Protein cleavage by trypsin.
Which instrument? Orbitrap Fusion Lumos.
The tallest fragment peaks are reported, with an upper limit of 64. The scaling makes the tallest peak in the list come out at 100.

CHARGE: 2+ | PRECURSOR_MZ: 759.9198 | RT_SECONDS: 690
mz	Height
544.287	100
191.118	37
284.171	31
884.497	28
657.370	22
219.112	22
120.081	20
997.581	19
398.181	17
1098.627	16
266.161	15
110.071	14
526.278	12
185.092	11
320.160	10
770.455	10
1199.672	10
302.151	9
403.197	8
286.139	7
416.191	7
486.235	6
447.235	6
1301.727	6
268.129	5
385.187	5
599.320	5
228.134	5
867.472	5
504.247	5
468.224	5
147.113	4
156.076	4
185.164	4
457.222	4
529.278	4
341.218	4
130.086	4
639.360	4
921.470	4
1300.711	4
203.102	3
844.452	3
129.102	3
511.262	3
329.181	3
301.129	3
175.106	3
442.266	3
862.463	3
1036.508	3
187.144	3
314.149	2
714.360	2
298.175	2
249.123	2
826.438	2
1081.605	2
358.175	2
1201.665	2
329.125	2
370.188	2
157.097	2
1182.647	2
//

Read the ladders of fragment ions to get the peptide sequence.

The precursor m/z of 759.9198 at charge 2+ translates to a neutral mass of 1517.825 Da.

y fragments, read from the C-terminus, starting with one water and one proton (19.018):
y1 147.113: +128.095 = K
y2 284.171: +137.058 = H
y3 447.235: +163.064 = Y
y4 544.287: +97.052 = P
y5 657.370: +113.083 = L/I
y6 770.455: +113.085 = L/I
y7 884.497: +114.042 = N
y8 997.581: +113.084 = L/I
y9 1098.627: +101.046 = T
y10 1199.672: +101.045 = T
From the last y ion to the whole peptide (MH+): 319.16 = a gap that may be R + Y (this step gives no order)

Here is the b series, read from the N-terminus and starting from a proton (1.007):
b2 219.112: +218.105 = a gap that may be A + F (this step gives no order)
b3 320.160: +101.048 = T
b? 862.463: +542.303 = a gap of unknown composition

Combined: <gap 218.105>TTTLNLLPYHK. These steps give only the mass of each gap. I and L are not distinguished.

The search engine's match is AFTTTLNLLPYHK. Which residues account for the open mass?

- AF: calculated 218.106, observed 218.105
The whole peptide comes to 1517.824 Da, against 1517.825 measured.

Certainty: near certain
What each peak is: 147.113 = y1 | 284.171 = y2 | 447.235 = y3 | 544.287 = y4 | 657.370 = y5 | 770.455 = y6 | 884.497 = y7 | 997.581 = y8 | 1098.627 = y9 | 1199.672 = y10 | 219.112 = b2 | 320.160 = b3 | 862.463 = b8 | 129.102 = y1-H2O | 130.086 = y1-NH3 | 266.161 = y2-H2O | 526.278 = y4-H2O | 867.472 = y7-NH3 | 1081.605 = y9-NH3 | 1182.647 = y10-NH3 | 302.151 = b3-H2O | 403.197 = b4-H2O | 504.247 = b5-H2O | 844.452 = b8-H2O | 191.118 = a2 | 175.106 = TT-CO internal | 185.092 = TT-H2O internal | 203.102 = TT internal | 228.134 = LN internal | 249.123 = FT internal | 301.129 = YH internal | 329.181 = TLN internal | 341.218 = LNL internal | 398.181 = PYH internal | 442.266 = TLNL internal | 511.262 = LPYH internal | 110.071 = Imm-H | 120.081 = Imm-F